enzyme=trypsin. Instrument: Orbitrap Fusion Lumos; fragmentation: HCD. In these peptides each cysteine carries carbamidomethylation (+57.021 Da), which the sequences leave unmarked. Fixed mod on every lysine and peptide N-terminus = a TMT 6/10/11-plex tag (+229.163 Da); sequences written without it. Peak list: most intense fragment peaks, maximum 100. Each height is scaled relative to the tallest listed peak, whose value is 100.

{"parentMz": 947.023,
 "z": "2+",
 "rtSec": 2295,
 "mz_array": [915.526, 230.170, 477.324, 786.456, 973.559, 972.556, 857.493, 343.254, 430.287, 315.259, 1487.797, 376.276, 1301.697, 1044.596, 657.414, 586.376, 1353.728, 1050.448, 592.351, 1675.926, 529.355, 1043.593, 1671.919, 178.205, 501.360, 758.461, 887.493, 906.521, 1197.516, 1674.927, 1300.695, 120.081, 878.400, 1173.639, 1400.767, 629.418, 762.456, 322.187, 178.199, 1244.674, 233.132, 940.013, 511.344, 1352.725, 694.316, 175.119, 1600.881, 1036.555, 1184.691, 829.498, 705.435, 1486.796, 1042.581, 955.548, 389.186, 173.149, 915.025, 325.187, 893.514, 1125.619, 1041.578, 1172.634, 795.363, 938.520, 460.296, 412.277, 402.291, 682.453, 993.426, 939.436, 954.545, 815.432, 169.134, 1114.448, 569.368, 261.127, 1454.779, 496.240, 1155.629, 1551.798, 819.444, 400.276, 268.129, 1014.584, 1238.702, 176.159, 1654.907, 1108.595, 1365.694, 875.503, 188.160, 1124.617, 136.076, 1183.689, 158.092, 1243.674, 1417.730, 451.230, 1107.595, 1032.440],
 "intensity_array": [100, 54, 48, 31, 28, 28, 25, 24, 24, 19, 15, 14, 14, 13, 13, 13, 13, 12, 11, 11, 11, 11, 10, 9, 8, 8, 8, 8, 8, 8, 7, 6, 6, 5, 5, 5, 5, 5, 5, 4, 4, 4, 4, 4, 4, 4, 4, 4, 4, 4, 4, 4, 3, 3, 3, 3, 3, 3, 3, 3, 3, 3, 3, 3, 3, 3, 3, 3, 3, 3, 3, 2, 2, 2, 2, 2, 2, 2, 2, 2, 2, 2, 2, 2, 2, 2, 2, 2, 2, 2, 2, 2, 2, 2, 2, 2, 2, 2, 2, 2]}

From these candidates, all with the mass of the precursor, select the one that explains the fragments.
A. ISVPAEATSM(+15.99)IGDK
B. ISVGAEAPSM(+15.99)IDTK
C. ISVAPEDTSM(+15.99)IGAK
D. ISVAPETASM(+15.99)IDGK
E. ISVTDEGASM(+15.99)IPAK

Answer: B (ISVGAEAPSM(+15.99)IDTK).

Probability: 0.99
Annotation: tag ion (230.170), a1 (315.259), b1 (343.254), y1 (376.276), a2 (402.291), b2-H2O (412.277), b2 (430.287), y2-NH3 (460.296), y2 (477.324), a3 (501.360), b3-H2O (511.344), b3 (529.355), b4 (586.376), y3 (592.351), a5 (629.418), b5 (657.414), y4 (705.435), a6 (758.461), b6 (786.456), a7 (829.498), b7 (857.493), y6-CH4SO (875.503), prec-CH4SO 2+ (915.025), b8 (954.545), y7-CH4SO (972.556), y7-CH4SO isotope (973.559), y7 (1036.555), b9 (1041.578), b9 isotope (1042.581), y8-CH4SO (1043.593), y8-CH4SO isotope (1044.596), y8 (1107.595), y8 isotope (1108.595), b10-CH4SO (1124.617), y9-CH4SO (1172.634), y10-CH4SO (1243.674), y11-CH4SO (1300.695), b11 (1301.697), b12-CH4SO (1352.725), y13-CH4SO (1486.796)